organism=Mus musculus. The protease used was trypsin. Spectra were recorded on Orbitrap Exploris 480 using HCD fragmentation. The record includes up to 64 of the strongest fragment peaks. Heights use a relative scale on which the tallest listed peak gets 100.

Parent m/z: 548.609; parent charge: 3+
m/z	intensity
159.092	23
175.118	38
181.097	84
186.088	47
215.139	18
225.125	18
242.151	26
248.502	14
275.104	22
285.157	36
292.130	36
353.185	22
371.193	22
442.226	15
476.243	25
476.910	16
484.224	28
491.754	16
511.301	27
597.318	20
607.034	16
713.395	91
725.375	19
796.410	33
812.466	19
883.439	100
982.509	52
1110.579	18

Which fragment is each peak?
175.118 = y1, 242.151 = int LQ, 275.104 = b2-NH3, 292.130 = b2, 353.185 = int QEL-H2O, 371.193 = int QEL, 442.226 = y8++, 484.224 = y4, 491.754 = y9++, 597.318 = y5, 725.375 = y6, 796.410 = y7, 883.439 = y8, 982.509 = y9, 1110.579 = y10

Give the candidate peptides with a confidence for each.
#1 YQELQVSAQLHGDR | 99%

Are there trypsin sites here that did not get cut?
Missed sites: 0.